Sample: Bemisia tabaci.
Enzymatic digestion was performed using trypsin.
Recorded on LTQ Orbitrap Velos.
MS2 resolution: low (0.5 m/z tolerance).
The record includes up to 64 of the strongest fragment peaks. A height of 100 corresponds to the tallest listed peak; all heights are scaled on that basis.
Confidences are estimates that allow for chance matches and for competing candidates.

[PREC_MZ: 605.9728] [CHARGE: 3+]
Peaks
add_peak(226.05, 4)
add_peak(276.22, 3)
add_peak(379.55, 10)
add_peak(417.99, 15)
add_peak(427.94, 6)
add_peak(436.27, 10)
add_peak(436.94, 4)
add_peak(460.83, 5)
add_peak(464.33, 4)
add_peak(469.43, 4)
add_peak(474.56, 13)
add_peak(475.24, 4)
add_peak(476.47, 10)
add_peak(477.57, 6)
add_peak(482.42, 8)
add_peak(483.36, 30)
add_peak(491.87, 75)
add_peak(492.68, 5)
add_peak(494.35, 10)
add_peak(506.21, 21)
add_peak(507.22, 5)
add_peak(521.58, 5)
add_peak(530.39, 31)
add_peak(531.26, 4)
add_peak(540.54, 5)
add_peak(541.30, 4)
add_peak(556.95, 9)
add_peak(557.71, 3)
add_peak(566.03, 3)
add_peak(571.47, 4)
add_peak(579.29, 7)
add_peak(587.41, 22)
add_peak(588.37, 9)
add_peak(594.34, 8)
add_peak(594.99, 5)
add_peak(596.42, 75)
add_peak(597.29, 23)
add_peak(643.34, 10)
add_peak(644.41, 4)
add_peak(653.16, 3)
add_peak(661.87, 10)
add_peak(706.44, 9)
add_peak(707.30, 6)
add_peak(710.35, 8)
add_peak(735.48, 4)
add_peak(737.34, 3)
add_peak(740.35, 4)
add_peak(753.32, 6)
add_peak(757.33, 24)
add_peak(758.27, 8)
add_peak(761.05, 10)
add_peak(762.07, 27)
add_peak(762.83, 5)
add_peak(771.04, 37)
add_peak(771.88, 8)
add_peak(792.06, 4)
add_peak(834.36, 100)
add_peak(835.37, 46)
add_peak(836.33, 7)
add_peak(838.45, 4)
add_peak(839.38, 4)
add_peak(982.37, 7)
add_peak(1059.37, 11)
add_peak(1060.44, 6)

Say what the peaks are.
y4 494.35 | y6 737.34 | y7 834.36 | y7++ 417.99 | y9 1059.37 | y9++ 530.39 | y10++ 587.41 | y12++ 706.44 | y13++ 771.04 | y14+++ 556.95 | b2 276.22 | b4 506.21 | b5 643.34 | b6 757.33 | b6++ 379.55 | b8 982.37 | b8++ 491.87 | b11++ 661.87 | b12++ 735.48 | b13++ 792.06 | y13-H2O++ 762.07 | b6-NH3 740.35 | b4 M+1 507.22 | b5 M+1 644.41 | b6 M+1 758.27 | y9 M+1 1060.44

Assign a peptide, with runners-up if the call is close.
FKETHNPQPQDFLSK
Assignment confidence: confident, 99%

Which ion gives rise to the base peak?
The ion y7 accounts for m/z 834.36: the last 7 residues (PQDFLSK), charge 1+.